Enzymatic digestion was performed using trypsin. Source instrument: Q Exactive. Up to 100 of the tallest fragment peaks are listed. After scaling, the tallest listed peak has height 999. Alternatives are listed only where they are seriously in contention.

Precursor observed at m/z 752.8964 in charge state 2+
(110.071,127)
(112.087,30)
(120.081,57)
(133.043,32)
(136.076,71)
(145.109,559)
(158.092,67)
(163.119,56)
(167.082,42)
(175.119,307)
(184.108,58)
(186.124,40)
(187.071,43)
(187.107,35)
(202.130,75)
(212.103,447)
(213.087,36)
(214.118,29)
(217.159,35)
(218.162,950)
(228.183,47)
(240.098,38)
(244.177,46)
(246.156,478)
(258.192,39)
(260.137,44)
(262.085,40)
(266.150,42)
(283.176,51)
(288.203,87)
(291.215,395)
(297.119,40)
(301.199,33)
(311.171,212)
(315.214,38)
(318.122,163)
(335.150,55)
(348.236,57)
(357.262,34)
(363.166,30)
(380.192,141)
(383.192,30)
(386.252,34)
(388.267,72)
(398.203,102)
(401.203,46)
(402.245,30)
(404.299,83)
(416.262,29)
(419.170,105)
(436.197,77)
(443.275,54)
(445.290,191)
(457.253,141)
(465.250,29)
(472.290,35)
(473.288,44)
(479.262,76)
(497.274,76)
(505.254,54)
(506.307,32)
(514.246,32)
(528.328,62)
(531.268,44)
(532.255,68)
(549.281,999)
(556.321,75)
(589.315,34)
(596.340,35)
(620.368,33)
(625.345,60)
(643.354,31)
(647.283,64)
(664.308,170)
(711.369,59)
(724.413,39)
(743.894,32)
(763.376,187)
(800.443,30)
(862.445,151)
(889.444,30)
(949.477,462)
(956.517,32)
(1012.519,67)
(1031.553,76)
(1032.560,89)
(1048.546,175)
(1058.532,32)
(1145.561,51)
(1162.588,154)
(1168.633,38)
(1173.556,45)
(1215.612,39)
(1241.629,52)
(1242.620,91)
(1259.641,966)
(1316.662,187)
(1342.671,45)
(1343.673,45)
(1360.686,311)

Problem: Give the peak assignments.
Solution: 175.119 = y1 +R | 335.150 = y2 +C(+57.02) | 436.197 = y3 +T | 549.281 = y4 +L | 664.308 = y5 +D | 763.376 = y6 +V | 862.445 = y7 +V | 949.477 = y8 +S | 1048.546 = y9 +V | 1162.588 = y10 +N | 1259.641 = y11 +P | 246.156 = b1 +(+144.10)-T | 457.253 = b3 +PN | 556.321 = b4 +V | 643.354 = b5 +S | 956.517 = b8 +VVD | 158.092 = y1-17 | 318.122 = y2-17 | 419.170 = y3-17 | 531.268 = y4-18 | 532.255 = y4-17 | 647.283 = y5-17 | 1145.561 = y10-17 | 1241.629 = y11-18 | 1242.620 = y11-17 | 625.345 = b5-18 | 724.413 = b6-18 | 218.162 = a1 | 315.214 = a2 | 528.328 = a4 | 743.894 = p-18^2+ | 184.108 = internal PN-28 | 186.124 = internal NV-28 | 187.107 = internal VS | 212.103 = internal PN | 214.118 = internal NV | 262.085 = internal TC(+57.02) | 311.171 = internal PNV | 398.203 = internal PNVS | 401.203 = internal SVVD | 497.274 = internal PNVSV | 596.340 = internal PNVSVV | 112.087 = immonium R-17 | 133.043 = immonium C(cam) | 145.109 = tag ion

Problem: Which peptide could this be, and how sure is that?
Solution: (+144.10)-TPNVSVVDLTC(+57.02)R - near certain, 99%

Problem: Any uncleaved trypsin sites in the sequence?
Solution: No, none.

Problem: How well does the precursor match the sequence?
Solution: Referenced to the computed m/z of 752.8991, the error is -3.6 ppm.

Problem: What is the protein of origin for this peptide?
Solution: Glyceraldehyde-3-phosphate dehydrogenase, testis-specific (Gapdhs, Q64467), residues 341 to 352; number of other genes with the same peptide: 3.